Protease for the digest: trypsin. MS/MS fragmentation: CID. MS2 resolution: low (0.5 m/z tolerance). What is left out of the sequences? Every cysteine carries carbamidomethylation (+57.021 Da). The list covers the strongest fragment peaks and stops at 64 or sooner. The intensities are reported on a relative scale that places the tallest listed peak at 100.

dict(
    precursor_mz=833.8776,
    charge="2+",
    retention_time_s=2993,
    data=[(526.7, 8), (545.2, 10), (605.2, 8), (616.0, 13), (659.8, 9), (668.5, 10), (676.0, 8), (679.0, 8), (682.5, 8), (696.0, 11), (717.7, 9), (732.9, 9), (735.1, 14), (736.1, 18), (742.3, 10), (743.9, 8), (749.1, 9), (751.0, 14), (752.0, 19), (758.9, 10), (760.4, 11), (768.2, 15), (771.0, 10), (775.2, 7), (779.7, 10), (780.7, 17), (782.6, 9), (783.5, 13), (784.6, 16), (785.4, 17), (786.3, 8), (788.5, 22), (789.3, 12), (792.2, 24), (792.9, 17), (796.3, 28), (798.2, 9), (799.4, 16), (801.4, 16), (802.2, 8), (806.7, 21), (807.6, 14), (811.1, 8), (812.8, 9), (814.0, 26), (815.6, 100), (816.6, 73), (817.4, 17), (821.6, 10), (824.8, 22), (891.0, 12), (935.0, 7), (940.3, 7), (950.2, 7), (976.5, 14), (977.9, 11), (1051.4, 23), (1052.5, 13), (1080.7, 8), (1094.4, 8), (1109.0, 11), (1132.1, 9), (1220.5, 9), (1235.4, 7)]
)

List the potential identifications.
AMEDDETSATALDGLK
Confidence: 99%
Other candidates: nothing close

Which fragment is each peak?
668.5 = y13 2+ | 732.9 = y14 2+ | 775.2 = b7-NH3 | 788.5 = y8 | 792.2 = b7 | 824.8 = prec-H2O 2+ | 950.2 = b9 | 976.5 = y10 | 1051.4 = b10 | 1052.5 = b10 iso1 | 1094.4 = a11 | 1220.5 = y12 | 1235.4 = b12

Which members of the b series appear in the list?
b7, b9, b10 and b12.

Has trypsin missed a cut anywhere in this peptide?
There are none.